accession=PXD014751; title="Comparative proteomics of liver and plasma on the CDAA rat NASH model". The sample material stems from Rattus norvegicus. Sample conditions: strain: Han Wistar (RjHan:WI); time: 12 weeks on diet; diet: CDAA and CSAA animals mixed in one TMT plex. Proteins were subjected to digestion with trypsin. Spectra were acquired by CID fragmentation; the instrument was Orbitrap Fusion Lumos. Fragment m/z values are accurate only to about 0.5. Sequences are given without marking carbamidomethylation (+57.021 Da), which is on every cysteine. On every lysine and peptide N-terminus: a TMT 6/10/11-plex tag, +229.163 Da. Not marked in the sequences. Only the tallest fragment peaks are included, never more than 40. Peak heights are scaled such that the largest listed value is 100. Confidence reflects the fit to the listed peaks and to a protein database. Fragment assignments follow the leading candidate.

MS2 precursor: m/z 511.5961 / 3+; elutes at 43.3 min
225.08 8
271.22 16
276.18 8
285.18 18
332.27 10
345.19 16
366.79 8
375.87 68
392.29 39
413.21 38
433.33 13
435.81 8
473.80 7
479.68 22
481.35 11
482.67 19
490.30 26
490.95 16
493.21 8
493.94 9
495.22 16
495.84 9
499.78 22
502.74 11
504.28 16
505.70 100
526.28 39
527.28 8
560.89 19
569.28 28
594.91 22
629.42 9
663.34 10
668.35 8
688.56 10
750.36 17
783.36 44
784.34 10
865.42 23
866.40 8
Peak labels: y2 +TR 276.18; y3 +H 413.21; y4 +L 526.28; y5 +H 663.34; y5++ 332.27; y6 +S 750.36; y6++ 375.87; y7 +D 865.42; y7++ 433.33; y8++ +V 482.67; y10++ +SH 594.91; b1 +D 345.19; b3 +SH 569.28; b3++ 285.18; b4 +V 668.35; b5 +D 783.36; b5++ 392.29; b6++ +S 435.81; b7++ +H 504.28; b8++ +L 560.89; b9++ +H 629.42; y6-H2O++ 366.79; y8-H2O++ 473.80; b7-H2O++ 495.22; precursor-H2O+++ 505.70; y4 13C 527.28; b5 13C 784.34; y7 13C 866.40
Candidate: DSHVDSHLHTR
Match probability: 99%
PTMs: only the fixed ones
Molecular formula: C61[13C]4H102N21[15N]O21
Matched intensity: 79%
Cleavages seen: 8 of 10
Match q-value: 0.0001
Protein: Aminomethyltransferase (Amt, Q5XI85)
Protein's organism: Rattus norvegicus
Neutral mass: 1531.766 Da
Order not fixed by the main ion series: S2-H3, T10-R11